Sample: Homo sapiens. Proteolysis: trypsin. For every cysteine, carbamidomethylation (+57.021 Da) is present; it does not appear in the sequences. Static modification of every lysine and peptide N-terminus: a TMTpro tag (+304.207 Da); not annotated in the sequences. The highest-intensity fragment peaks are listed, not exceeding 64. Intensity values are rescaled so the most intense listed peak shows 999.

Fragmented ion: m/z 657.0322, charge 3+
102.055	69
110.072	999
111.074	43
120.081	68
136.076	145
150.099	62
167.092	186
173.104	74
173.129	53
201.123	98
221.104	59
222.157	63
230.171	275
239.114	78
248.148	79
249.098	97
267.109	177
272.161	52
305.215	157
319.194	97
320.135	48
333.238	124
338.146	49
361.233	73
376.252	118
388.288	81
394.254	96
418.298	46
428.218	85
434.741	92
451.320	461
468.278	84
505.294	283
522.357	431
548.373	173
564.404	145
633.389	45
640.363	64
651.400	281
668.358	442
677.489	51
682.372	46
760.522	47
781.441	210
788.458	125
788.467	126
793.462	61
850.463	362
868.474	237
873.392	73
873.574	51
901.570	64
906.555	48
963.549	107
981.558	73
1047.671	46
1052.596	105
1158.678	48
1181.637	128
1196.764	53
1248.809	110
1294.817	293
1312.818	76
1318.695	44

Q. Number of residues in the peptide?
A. Length: 12 residues.

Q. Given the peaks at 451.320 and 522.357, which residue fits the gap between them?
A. A residue mass of 71.037, that of alanine (A), matches the observed gap of 71.037.

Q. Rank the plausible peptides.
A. AEYISLAEHEAK
Confidence: very strong, 99%
Alternative assignments: none

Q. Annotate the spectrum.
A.
- immonium H, 110.072
- y1, 451.320
- b3, 668.358
- y2, 522.357
- b5-H2O, 850.463
- b2, 505.294
- y3, 651.400
- b5, 868.474
- b4, 781.441
- internal EH, 267.109
- cleaved tag, 305.215
- immonium Y, 136.076
- b8, 1181.637
- y4, 788.458
- b1, 376.252
- b6-H2O, 963.549
- b7, 1052.596
- internal IS, 201.123
- internal EH-H2O, 249.098
- internal EH-CO, 239.114
- b6, 981.558
- immonium E, 102.055
- a3, 640.363
- internal IS-CO, 173.129
- internal SLA, 272.161
- internal AEH, 338.146
- internal AEH-H2O, 320.135
- y3-H2O, 633.389
- b9, 1318.695
- immonium H+i, 111.074

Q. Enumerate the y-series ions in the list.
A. y1, y2, y3 and y4.

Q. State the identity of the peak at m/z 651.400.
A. The peak at m/z 651.400 is the ion y3, which here means the last 3 residues (EAK), charge 1+.